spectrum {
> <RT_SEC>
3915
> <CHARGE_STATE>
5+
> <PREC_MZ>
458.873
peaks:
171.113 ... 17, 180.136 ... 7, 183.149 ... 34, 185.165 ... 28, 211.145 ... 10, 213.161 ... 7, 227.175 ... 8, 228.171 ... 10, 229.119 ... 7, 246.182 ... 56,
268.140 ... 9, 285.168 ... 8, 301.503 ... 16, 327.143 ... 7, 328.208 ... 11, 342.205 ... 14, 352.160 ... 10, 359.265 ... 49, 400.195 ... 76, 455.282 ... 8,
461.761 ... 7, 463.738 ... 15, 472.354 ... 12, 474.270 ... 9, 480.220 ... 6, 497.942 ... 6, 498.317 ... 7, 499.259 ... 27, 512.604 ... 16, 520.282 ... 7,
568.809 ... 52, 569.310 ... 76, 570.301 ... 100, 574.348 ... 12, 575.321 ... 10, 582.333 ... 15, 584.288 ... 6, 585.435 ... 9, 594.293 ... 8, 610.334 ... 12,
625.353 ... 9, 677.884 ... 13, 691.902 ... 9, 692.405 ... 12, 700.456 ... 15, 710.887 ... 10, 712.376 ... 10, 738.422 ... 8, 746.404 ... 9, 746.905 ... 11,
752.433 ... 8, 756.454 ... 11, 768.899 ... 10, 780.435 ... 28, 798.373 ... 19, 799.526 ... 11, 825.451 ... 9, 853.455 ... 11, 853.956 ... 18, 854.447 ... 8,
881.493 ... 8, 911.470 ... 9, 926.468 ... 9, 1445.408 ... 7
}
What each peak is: b2 at 171.113 | y3++ at 180.136 | int PL-CO at 183.149 | int LV-CO at 185.165 | int PL at 211.145 | int LV at 213.161 | int LL at 227.175 | y2-H2O at 228.171 | int DL at 229.119 | y2 at 246.182 | int QR at 285.168 | int DLL at 342.205 | int HVD at 352.160 | y3 at 359.265 | int QRD at 400.195 | y4 at 472.354 | b9-H2O++ at 474.270 | b13+++ at 497.942 | int VQRD at 499.259 | b15+++ at 569.310 | b5 at 570.301 | y15+++ at 574.348 | y5 at 585.435 | b12++ at 677.884 | y12++ at 691.902 | y12++ 13C at 692.405 | y6 at 700.456 | b13++ at 746.404 | b13++ 13C at 746.905 | b7 at 780.435 | y7 at 799.526 | b15++ at 853.455 | b15++ 13C at 853.956
Suggested sequence: AVQRDPLKGFLEHVDLLLVK
Conf.: high, 99%
Modifications: none
Monoisotopic mass: 2289.3209 Da
Protein: Large ribosomal subunit protein bL25 (rplY, A0ABY6I6D6)
Taxon: Streptomyces peucetius
Order not shown by the fragments: A1-V2, Q3-D5, P6-L7, G9-E12, V19-K20

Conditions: The sample analysed here came from Streptomyces peucetius subsp. caesius. Cleaved with trypsin. The spectra come from Q Exactive HF, and fragmentation was by HCD.